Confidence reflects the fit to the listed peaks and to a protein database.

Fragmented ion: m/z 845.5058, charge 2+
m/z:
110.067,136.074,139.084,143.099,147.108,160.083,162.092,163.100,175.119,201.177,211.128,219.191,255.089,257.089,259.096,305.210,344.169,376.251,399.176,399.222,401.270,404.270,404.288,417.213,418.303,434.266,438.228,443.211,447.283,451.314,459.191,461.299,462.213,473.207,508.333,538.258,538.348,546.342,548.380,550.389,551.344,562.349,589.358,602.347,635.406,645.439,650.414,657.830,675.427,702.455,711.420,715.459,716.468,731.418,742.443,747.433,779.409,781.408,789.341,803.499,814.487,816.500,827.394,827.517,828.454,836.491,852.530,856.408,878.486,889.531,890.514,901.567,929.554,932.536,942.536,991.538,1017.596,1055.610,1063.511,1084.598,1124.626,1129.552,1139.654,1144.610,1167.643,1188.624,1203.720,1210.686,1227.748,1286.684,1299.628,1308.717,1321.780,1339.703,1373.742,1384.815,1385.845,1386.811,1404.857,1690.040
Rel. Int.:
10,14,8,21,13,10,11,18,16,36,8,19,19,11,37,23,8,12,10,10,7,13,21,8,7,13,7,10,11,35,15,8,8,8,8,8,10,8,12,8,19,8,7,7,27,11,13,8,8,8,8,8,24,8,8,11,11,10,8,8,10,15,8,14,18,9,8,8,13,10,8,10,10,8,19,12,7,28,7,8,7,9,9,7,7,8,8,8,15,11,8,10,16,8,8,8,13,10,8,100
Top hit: [+304.2054]-VFVYELPSK[+304.2054], probability 99%
Calculated monoisotopic mass: 1688.9963 Da; Error: +0.5 ppm; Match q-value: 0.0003; Neutral mass: 1688.997 Da; Order taken from the database: Y4-E5
Matched peaks: 451.314 y1, 1055.610 b6, 635.406 y3, 305.210 whole tag, 404.288 b1, 551.344 b2, 942.536 b5, 136.074 imm(Y), 650.414 b3, 538.348 y2, 836.491 p-H2O(2+), 1139.654 y7

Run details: Sample from Arachis hypogaea. Digested with trypsin. Instrument of acquisition: TripleTOF 5600.